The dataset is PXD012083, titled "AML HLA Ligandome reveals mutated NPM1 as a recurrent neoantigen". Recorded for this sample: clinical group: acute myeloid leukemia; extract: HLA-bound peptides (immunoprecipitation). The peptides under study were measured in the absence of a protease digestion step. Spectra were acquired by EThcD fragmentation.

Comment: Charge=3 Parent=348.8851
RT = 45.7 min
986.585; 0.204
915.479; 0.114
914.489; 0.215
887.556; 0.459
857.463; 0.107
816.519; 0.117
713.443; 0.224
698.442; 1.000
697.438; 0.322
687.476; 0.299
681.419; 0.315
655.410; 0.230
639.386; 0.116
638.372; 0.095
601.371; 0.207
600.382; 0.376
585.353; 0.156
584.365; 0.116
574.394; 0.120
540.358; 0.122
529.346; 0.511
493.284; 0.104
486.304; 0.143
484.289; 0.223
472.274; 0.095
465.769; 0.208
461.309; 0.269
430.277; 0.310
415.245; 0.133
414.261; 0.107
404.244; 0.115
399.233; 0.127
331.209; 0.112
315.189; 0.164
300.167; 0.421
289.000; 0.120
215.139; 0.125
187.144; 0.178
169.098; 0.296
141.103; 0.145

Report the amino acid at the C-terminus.
Arginine, i.e. R.

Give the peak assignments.
mz,ion
601.37,y5
585.35,z5
713.44,z6 +K
215.14,b2 +TL
461.31,c4
574.39,c5 +I
687.48,c6 +I
816.52,c7 +E
887.56,c8 +A
187.14,a2

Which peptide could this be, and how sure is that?
TLTKIIEAR
Probability: 99%

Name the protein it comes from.
Proteasome subunit beta type-1 (PSMB1, P20618), residues 91 to 99.